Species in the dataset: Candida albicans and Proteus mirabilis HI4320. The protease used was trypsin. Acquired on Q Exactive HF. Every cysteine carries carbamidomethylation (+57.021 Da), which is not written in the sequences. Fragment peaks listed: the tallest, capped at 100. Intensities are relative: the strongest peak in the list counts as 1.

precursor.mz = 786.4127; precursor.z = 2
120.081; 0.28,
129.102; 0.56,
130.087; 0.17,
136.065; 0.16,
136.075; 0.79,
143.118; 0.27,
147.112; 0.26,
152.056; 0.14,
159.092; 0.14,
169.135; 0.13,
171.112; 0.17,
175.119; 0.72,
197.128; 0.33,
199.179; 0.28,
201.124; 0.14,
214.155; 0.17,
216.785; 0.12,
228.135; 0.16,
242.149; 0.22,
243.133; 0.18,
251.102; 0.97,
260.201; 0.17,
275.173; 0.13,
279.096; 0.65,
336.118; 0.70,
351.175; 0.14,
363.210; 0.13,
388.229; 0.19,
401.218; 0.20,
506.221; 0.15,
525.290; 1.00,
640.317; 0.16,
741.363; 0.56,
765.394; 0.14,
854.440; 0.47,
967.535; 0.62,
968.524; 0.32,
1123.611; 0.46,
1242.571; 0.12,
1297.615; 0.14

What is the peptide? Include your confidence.
DYGLGVLITDHNVR [99%]

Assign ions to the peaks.
immonium Y at 136.075; GL-CO internal at 143.118; GL internal at 171.112; y1 at 175.119; GLG internal at 228.135; a2 at 251.102; b2 at 279.096; b3 at 336.118; HNV internal at 351.175; y3 at 388.229; b5 at 506.221; y4 at 525.290; y5 at 640.317; y6 at 741.363; y7 at 854.440; y8 at 967.535; y10 at 1123.611